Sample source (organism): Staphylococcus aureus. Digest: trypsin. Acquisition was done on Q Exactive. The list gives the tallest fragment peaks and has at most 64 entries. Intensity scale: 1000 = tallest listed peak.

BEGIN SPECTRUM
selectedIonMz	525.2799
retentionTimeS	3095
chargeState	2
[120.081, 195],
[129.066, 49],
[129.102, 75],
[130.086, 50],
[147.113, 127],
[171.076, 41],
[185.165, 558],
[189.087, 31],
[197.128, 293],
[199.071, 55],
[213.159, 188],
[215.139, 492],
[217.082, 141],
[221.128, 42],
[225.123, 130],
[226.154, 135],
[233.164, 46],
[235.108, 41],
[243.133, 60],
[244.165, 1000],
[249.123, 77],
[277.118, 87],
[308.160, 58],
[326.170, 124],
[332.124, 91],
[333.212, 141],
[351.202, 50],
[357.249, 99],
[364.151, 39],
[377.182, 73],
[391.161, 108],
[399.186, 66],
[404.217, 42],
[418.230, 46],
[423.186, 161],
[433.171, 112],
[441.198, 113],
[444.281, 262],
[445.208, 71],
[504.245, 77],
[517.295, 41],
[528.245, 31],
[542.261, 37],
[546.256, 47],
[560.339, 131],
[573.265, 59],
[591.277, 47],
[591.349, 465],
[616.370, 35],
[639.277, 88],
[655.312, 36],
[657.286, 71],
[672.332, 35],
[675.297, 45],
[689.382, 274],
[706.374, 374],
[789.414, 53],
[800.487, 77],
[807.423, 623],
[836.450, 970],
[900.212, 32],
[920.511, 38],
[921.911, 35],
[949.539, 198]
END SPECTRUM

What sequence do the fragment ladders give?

Converting the precursor at m/z 525.2799 (2+) to neutral mass gives 1048.545 Da.

The y series goes from the C-terminus, and its starting value is water plus a proton (19.018):
y1 147.113: +128.095 = K
y2 244.165: +97.052 = P
y3 357.249: +113.084 = L/I
y4 444.281: +87.032 = S
y5 591.349: +147.068 = F
y6 706.374: +115.025 = D
y7 807.423: +101.049 = T
y8 920.511: +113.088 = L/I
How far from the last y ion to MH+? 129.04 = E

The spectrum is assigned to ELTDFSLPK, calculated mass 1048.544 Da. These steps cannot tell L from I.

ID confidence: 0.99
Annotated peaks:
imm F: 120.081
y1-H2O: 129.102
y1-NH3: 130.086
y1: 147.113
internal TD-CO: 189.087
internal TD-H2O: 199.071
a2: 215.139
internal TD: 217.082
b2-H2O: 225.123
y2-H2O: 226.154
internal FS: 235.108
b2: 243.133
y2: 244.165
b3-H2O: 326.170
y3: 357.249
internal TDF: 364.151
y7^2: 404.217
b4-H2O: 441.198
y4: 444.281
y5: 591.349
b6-H2O: 675.297
y6: 706.374
y7-H2O: 789.414
y7: 807.423
y8: 920.511
Further peaks fit a co-eluting peptide: VLFENISVK (2+), giving b2 213.159, y3 333.212, y5 560.339, y6 689.382, y7 836.450, y8 949.539